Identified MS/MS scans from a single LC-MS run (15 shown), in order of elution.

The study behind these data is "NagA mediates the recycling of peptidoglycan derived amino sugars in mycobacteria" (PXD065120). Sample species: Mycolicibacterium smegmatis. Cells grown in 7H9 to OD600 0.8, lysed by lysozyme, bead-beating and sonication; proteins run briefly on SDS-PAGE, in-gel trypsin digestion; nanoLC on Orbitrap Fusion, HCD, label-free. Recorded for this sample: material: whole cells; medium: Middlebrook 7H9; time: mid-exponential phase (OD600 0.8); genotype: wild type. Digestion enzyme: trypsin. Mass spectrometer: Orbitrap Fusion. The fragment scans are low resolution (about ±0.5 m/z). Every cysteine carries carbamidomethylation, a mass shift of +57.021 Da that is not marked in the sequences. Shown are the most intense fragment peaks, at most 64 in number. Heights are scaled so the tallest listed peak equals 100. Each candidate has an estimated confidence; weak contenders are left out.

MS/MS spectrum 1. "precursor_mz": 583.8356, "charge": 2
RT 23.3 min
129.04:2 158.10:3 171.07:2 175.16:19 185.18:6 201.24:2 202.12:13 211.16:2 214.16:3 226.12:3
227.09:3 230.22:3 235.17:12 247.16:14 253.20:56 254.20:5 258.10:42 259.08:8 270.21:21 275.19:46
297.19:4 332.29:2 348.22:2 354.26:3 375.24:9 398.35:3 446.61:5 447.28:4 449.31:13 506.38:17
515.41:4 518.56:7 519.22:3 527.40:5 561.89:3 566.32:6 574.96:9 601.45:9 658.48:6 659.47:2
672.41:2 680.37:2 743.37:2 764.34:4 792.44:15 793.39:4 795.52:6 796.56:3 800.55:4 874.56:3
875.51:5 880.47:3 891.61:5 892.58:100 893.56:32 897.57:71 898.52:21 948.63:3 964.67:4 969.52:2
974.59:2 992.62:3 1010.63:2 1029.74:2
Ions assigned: y1 +R = 175.16, y3 +VT = 375.24, y5 +PE = 601.45, y6 +A = 672.41, y8 +GA = 800.55, y9 +P = 897.57, y9++ = 449.31, y10++ +R = 527.40, b2 +IR = 270.21, b6 = 566.32, b8 +PE = 792.44, b9 +V = 891.61, b10 +T = 992.62, y1-NH3 = 158.10, y9-NH3 = 880.47, b2-NH3 = 253.20, b9-NH3 = 874.56, b10-H2O = 974.59, precursor-H2O++ = 574.96, b8 M+1 = 793.39, y9 M+1 = 898.52
Proposed sequence: IRPGAAPEVTR [99%]
Molecular formula: C50H87N17O15
Theoretical neutral mass: 1165.6568 Da
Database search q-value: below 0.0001
Order not shown by the fragments: G4-A5, P7-E8

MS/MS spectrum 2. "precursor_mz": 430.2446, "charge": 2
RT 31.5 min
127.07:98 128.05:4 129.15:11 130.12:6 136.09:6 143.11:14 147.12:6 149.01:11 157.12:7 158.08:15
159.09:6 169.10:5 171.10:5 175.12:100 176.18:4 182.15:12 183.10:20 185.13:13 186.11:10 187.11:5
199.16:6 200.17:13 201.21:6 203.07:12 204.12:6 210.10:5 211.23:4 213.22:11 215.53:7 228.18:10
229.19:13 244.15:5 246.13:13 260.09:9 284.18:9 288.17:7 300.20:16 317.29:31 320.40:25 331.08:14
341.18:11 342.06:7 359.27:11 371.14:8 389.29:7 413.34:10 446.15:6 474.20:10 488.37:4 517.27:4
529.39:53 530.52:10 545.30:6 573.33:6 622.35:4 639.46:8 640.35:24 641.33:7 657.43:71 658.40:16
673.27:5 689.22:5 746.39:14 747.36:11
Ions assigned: y2 +AR = 246.13, y3 +A = 317.29, y5 +VL = 529.39, y6 +Q = 657.43, b2 +AM = 203.07, b3 +Q = 331.08, y1-H2O = 157.12, y1-NH3 = 158.08, y2-H2O = 228.18, y3-NH3 = 300.20, y6-NH3 = 640.35, b2-H2O = 185.13, y1 or a2 = 175.12, y5 M+1 = 530.52, y6-NH3 M+1 = 641.33, y6 M+1 = 658.40
Proposed sequence: AMQVLAAR [99%]
Molecular formula: C36H66N12O10S
Theoretical neutral mass: 858.4746 Da
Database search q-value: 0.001
Order not shown by the fragments: A1-M2, V4-L5, A7-R8

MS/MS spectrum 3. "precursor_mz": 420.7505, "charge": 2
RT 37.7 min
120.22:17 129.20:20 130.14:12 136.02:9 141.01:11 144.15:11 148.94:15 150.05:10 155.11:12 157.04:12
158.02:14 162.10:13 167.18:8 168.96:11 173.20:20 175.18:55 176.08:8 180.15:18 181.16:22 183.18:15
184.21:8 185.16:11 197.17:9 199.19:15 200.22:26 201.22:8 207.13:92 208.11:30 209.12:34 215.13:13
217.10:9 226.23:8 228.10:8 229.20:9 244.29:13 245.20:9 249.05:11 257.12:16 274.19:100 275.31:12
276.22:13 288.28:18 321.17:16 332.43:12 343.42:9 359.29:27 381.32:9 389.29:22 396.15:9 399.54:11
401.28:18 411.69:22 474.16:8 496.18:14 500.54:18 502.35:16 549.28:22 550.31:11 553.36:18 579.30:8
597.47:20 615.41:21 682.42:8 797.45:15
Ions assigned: y1 +R = 175.18, y2 +L = 288.28, y3 +L = 401.28, y4 +V = 500.54, y5 +P = 597.47, b2 +GA = 129.20, b3 +D = 244.29, b6 +PVL = 553.36, b3-H2O = 226.23
Proposed sequence: GADPVLLR [90%]; else QPLIDVR [5%]
Molecular formula: C37H65N11O11
Theoretical neutral mass: 839.4865 Da
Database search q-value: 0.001
Order not shown by the fragments: G1-A2

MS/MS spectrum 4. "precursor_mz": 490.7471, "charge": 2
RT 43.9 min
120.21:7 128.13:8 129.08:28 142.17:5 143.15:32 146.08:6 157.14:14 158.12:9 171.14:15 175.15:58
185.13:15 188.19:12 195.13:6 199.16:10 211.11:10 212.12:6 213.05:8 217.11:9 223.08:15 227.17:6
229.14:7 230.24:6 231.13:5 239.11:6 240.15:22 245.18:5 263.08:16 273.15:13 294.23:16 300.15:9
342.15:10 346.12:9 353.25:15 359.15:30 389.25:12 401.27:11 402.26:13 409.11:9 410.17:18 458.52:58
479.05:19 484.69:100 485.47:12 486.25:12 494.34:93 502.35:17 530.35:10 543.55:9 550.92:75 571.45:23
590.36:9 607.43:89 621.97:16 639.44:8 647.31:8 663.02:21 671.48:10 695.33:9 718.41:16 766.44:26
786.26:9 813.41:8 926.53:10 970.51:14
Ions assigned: y1 +R = 175.15, y3 +PS = 359.15, y4 +V = 458.52, y5 +I = 571.45, y6 +F = 718.41, b2 +M[Oxidation]D = 263.08, b3 +F = 410.17, y1-H2O = 157.14, y3-NH3 = 342.15
Proposed sequence: M[Oxidation]DFIVPSR [99%]
Molecular formula: C43H69N11O13S
Theoretical neutral mass: 979.4797 Da
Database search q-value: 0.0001
Order not shown by the fragments: M1-D2, P6-S7

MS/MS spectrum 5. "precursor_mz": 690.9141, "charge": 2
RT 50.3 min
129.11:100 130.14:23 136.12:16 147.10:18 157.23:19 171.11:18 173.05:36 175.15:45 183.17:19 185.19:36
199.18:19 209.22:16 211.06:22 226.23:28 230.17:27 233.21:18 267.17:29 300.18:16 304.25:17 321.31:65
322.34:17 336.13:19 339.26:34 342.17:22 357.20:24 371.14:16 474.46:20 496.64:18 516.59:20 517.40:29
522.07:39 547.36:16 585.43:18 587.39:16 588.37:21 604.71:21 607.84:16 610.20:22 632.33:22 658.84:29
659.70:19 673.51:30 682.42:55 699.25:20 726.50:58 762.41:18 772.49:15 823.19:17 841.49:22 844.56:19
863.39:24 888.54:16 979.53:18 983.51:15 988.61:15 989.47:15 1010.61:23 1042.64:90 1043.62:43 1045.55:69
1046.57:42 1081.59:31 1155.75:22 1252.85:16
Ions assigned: y1 +R = 175.15, y5 = 517.40, y6 +D = 632.33, y8 +VI = 844.56, y10 +PT = 1042.64, y10++ = 522.07, y11 +L = 1155.75, y12 +P = 1252.85, b2 +KP = 226.23, b3 +L = 339.26, b11++ = 547.36, y1-H2O = 157.23, b2-NH3 = 209.22, b3-H2O = 321.31, y10 M+1 = 1043.62
Proposed sequence: KPLPTVIDASALR [99%]
Molecular formula: C62H109N17O18
Theoretical neutral mass: 1379.8136 Da
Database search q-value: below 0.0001
Order not shown by the fragments: P4-T5, V6-I7, A9-A11

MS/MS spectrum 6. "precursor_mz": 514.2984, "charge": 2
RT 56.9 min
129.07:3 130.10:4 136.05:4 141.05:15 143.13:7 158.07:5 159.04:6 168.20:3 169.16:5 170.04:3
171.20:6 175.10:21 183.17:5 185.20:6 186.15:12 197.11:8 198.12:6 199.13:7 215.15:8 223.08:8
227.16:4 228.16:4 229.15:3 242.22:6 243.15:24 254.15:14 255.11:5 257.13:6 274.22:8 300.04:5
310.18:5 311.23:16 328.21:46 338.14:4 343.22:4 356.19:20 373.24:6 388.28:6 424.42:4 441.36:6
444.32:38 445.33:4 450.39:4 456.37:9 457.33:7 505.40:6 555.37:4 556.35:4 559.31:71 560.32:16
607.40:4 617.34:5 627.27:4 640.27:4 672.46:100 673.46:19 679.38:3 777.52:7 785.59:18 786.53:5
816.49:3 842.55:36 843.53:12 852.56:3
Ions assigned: y1 +R = 175.10, y2 +V = 274.22, y3 +V = 373.24, y4 +A = 444.32, y5 +D = 559.31, y6 +I = 672.46, y7 +L = 785.59, y8 +G = 842.55, b3 +GGA = 186.15, b4 +G = 243.15, b5 +L = 356.19, b3-H2O = 168.20, b5-H2O = 338.14, a4 = 215.15, a6 = 441.36, y4 M+1 = 445.33, y5 M+1 = 560.32, y6 M+1 = 673.46, y7 M+1 = 786.53, y8 M+1 = 843.53
Proposed sequence: GGAGLIDAVVR [99%]
Molecular formula: C44H78N14O14
Theoretical neutral mass: 1026.5822 Da
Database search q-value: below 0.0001
Order not shown by the fragments: G1-A3

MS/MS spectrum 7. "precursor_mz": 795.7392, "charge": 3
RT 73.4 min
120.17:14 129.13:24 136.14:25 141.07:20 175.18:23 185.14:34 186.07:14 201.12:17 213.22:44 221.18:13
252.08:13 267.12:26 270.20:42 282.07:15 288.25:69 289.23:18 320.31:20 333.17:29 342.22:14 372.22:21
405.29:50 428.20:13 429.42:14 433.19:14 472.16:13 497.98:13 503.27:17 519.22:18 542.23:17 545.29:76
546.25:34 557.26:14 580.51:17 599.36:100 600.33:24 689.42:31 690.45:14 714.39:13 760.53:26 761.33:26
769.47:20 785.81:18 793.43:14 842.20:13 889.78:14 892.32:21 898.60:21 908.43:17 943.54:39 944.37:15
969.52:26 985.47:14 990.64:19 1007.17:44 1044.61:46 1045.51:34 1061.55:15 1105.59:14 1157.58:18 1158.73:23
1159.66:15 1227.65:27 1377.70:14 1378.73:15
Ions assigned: y6 = 689.42, y7 +A = 760.53, y10 +ATE = 1061.55, y11 +P = 1158.73, b5 = 599.36, b7 +AV = 769.47, b8 +E = 898.60, b9 +A = 969.52, b11 +EE = 1227.65, y1-H2O = 129.13, b13-H2O = 1377.70, b13-NH3 = 1378.73, y9 or b19-H2O++ = 990.64, b5 M+1 = 600.33, y6 M+1 = 690.45, y11 M+1 = 1159.66
Proposed sequence: KDLIEAVEAEEPATEAETAQIK [90%]
Molecular formula: C102H169N25O40
Theoretical neutral mass: 2384.1959 Da
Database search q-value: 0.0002
Order not shown by the fragments: K1-E5, A6-V7, A13-E15, E17-K22

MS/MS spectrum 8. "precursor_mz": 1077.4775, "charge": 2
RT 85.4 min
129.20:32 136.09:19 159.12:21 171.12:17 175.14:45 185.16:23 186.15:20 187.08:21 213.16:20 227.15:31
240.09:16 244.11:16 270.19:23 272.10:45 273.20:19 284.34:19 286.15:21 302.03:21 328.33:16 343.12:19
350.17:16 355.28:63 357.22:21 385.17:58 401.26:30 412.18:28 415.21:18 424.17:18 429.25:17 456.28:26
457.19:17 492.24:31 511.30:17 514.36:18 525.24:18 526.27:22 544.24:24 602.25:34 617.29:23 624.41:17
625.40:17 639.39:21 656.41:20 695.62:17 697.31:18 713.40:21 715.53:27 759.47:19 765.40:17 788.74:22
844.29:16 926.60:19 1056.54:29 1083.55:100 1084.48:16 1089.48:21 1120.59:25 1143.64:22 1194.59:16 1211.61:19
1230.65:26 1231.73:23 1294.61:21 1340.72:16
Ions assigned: y1 +R = 175.14, y4 +AMD = 492.24, y5 +M[Oxidation] = 639.39, y10 = 1120.59, y12 +SS = 1294.61, b2 +DA = 187.08, b3 +P = 284.34, b7 = 697.31, y2-H2O = 272.10, a2 = 159.12, a4 = 385.17, Y immonium = 136.09
Proposed sequence: DAPEQGVYSSPAEAIM[Oxidation]AMDR [85%]; else DAPEQGVYSSPAEAIMAM[Oxidation]DR [5%]
Molecular formula: C89H140N24O34S2
Theoretical neutral mass: 2152.9405 Da
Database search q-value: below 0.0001
Order not shown by the fragments: D1-A2, E4-V7, P11-I15, A17-D19

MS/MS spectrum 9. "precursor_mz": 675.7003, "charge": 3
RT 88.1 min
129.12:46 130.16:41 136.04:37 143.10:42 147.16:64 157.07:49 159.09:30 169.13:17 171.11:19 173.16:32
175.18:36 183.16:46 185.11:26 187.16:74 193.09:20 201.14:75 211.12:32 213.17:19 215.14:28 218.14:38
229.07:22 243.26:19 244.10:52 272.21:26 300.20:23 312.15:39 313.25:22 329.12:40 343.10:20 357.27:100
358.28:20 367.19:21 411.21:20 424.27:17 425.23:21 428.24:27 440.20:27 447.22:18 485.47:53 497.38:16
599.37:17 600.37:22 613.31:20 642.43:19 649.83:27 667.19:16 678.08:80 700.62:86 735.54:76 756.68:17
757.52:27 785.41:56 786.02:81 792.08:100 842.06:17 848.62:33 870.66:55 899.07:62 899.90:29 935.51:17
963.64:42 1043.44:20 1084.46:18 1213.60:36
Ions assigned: y1 +K = 147.16, y3 +PL = 357.27, y5 +LE = 599.37, y5++ = 300.20, y8++ +VRD = 485.47, y9 +D = 1084.46, y10++ +D = 600.37, y11++ +V = 649.83, y12++ +T = 700.62, y14++ +GI = 785.41, y15++ +L = 842.06, y18++ +GEG = 963.64, b2 +VG = 157.07, b4 +EG = 343.10, y2-NH3 = 243.26, a2 or y1-H2O = 129.12, y7 or y16++ = 870.66, y3 M+1 = 358.28
Proposed sequence: VGEGLGITVDDVRDLEPLK [99%]
Molecular formula: C88H149N23O31
Theoretical neutral mass: 2024.0790 Da
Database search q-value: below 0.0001
Order not shown by the fragments: E3-G4, G6-I7, V12-D14, L15-E16, P17-L18

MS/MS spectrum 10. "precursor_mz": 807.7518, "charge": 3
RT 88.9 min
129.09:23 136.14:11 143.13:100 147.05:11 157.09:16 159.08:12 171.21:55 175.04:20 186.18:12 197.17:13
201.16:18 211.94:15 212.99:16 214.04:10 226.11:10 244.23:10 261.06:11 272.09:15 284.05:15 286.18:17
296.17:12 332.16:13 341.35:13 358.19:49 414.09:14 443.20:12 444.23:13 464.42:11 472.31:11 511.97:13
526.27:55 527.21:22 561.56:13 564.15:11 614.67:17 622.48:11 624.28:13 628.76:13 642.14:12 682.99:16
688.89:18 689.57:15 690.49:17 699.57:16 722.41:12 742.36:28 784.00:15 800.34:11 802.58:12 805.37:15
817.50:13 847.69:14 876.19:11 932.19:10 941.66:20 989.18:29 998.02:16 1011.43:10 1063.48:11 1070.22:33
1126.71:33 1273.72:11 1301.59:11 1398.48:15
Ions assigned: y1 +K = 147.05, y2 +N = 261.06, y3 +P = 358.19, y5 +PA = 526.27, y6 +Y = 689.57, y7 +Q = 817.50, y13++ = 699.57, y15++ +LV = 805.37, b2 +AV = 171.21, b3 +I = 284.05, y1-H2O = 129.09, y7-NH3 = 800.34, y13-H2O++ = 690.49, a2 = 143.13, Y immonium = 136.14, y5 M+1 = 527.21
Proposed sequence: AVIDGVEQLVHDGSALQYPAPNK [90%]
Molecular formula: C107H169N29O35
Theoretical neutral mass: 2420.2336 Da
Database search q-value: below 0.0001
Order not shown by the fragments: A1-V2, D4-Q8, L9-V10, H11-L16, P19-A20

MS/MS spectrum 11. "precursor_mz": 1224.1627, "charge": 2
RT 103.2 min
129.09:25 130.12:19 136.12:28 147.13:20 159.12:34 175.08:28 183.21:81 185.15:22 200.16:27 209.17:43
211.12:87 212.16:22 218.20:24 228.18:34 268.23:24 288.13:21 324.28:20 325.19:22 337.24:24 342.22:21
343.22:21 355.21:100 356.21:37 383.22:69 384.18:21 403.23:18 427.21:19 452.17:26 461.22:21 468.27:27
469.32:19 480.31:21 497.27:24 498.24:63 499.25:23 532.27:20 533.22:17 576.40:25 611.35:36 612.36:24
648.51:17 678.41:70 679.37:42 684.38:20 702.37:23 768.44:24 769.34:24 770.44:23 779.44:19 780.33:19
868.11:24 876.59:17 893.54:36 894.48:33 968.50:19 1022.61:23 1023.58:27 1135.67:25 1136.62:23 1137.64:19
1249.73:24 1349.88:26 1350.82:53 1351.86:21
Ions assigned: y1 +K = 147.13, y2 +A = 218.20, y3 +H = 355.21, y4 +I = 468.27, y6 +PL = 678.41, y7 +T = 779.44, y9 +GG = 893.54, y10 +E = 1022.61, y11 +L = 1135.67, y13 +TL = 1349.88, b2 +LP = 211.12, b3 +I = 324.28, b6 +GDD = 611.35, y1-H2O = 129.09, y2-H2O = 200.16, y3-H2O = 337.24, y9-NH3 = 876.59, a2 = 183.21, W immonium = 159.12
Proposed sequence: LPIGDDWTTVTLLEGGTPLIHAK [99%]
Molecular formula: C112H179N27O34
Theoretical neutral mass: 2446.3108 Da
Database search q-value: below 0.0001
Order not shown by the fragments: L1-P2, G4-D6, W7-V10, T11-L12, P18-L19

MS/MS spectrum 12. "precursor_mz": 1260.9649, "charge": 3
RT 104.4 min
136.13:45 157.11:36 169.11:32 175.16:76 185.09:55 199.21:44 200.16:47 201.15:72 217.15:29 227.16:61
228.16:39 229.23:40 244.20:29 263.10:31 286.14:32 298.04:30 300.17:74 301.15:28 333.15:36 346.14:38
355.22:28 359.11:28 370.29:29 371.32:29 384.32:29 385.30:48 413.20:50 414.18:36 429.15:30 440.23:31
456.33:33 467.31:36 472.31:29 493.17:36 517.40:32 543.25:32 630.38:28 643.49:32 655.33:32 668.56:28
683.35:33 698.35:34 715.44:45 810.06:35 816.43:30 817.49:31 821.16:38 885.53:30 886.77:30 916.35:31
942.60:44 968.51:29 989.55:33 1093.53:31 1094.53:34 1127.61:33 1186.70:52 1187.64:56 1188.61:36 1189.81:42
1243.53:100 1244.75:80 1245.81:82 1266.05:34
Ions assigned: y1 +R = 175.16, y4 +ALI = 472.31, y5 +A = 543.25, y7 +TA = 715.44, y9 +GI = 885.53, y10 +G = 942.60, y12 +PF = 1186.70, y21++ = 1093.53, y23++ +ST = 1187.64, b2 +AI = 185.09, b3 +D = 300.17, b4 +L = 413.20, b7++ +QPA = 355.22, a2 or y1-H2O = 157.11
Proposed sequence: AIDLQPAGDGHFQGSTVPEWANM[Oxidation]VGPFGGITAAALIR [90%]
Molecular formula: C169H258N46O51S
Theoretical neutral mass: 3779.8730 Da
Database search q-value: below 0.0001
Order not shown by the fragments: A1-I2, Q5-A7, G8-G14, S15-T16, V17-G25, P26-F27, G29-I30, T31-A32, A34-I36

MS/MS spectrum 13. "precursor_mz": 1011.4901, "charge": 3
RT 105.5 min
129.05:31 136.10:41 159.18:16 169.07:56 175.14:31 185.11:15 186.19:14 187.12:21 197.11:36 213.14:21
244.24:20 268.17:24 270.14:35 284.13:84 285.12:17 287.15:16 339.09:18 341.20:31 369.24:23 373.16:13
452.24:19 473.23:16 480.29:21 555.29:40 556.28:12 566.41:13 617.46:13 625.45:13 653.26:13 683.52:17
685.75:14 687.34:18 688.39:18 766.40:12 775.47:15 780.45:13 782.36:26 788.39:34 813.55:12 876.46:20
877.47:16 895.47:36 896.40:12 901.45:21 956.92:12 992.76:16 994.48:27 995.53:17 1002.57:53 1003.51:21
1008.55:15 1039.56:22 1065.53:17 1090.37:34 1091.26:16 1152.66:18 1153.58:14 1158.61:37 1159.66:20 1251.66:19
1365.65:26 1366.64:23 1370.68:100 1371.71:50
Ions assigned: y1 +R = 175.14, y5 = 687.34, y6 +T = 788.39, y7 +L = 901.45, y8 +T = 1002.57, y10 +GV = 1158.61, y12 +PD = 1370.68, b3 +MKI = 373.16, b3++ = 187.12, b6 +EDY = 780.45, b8 +LD = 1008.55, b11 +ADG = 1251.66, b12 +N = 1365.65, b12++ = 683.52, b14++ +IA = 775.47, b7-NH3 = 876.46, b14-H2O++ = 766.40, b5 or b11-H2O++ = 617.46, Y immonium = 136.10, y8 M+1 = 1003.51, y10 M+1 = 1159.66, b12 M+1 = 1366.64, y12 M+1 = 1371.71
Proposed sequence: MKIEDYLDADGNIAIPDGVTLTSYFDR [99%]
Molecular formula: C134H206N32O46S
Theoretical neutral mass: 3031.4485 Da
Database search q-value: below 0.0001
Order not shown by the fragments: M1-I3, E4-Y6, L7-D8, A9-G11, I13-A14, P16-D17, G18-V19, S23-D26

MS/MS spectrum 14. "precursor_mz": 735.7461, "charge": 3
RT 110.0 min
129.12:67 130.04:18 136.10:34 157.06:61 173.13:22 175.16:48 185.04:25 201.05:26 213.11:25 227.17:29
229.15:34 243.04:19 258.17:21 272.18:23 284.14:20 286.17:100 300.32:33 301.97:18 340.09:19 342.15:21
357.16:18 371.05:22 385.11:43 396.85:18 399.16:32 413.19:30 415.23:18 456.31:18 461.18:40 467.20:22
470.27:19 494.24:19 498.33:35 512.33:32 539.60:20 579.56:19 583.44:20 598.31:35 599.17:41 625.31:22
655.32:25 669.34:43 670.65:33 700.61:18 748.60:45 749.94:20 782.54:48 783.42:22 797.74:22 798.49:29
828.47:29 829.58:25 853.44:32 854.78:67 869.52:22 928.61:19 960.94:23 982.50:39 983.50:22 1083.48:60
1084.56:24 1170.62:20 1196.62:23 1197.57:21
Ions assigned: y1 +R = 175.16, y5 = 461.18, y6 +H = 598.31, y7 +A = 669.34, y8 +L = 782.54, y9 +A = 853.44, y10 +E = 982.50, y11 +T = 1083.48, y12 +L = 1196.62, y12++ = 599.17, y13++ +L = 655.32, y15++ +AD = 748.60, y17++ +LV = 854.78, y19++ +VL = 960.94, b2 +GV = 157.06, b3 +E = 286.17, b4 +V = 385.11, b5 +L = 498.33, y2-NH3 = 229.15, a2 = 129.12, a3 = 258.17, y4-NH3 or a4 = 357.16, y8 M+1 = 783.42, y10 M+1 = 983.50, y11 M+1 = 1084.56, y12 M+1 = 1197.57
Proposed sequence: GVEVLLVADLLTEALAHSGAAR [99%]
Molecular formula: C97H165N27O31
Theoretical neutral mass: 2204.2165 Da
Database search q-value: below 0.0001
Order not shown by the fragments: G1-V2, L6-V7, A8-D9, S18-A21

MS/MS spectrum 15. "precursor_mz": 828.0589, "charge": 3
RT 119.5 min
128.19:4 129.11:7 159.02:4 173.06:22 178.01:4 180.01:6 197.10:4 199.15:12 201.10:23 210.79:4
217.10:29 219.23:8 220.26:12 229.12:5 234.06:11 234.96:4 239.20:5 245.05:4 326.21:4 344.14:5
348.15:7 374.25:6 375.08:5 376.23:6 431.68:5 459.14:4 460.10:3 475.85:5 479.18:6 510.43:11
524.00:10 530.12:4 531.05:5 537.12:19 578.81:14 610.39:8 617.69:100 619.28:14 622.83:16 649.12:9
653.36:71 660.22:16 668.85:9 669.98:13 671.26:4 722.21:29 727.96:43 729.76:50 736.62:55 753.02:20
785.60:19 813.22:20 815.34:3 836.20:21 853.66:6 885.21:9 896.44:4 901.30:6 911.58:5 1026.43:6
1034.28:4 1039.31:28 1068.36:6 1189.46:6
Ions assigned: y4 = 374.25, y9 = 911.58, y10 +D = 1026.43, y11 +Y = 1189.46, b2 +TV = 201.10, b3 +F = 348.15, b9 = 1034.28, y1-H2O = 129.11, y2-NH3 = 229.12, a2 = 173.06
Proposed sequence: TVFVEVDEDTSAYDTGHIEGAVK [90%]
Molecular formula: C108H164N26O41
Theoretical neutral mass: 2481.1547 Da
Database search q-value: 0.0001
Order not shown by the fragments: T1-V2, V4-D9, T10-A12, T15-E19, G20-K23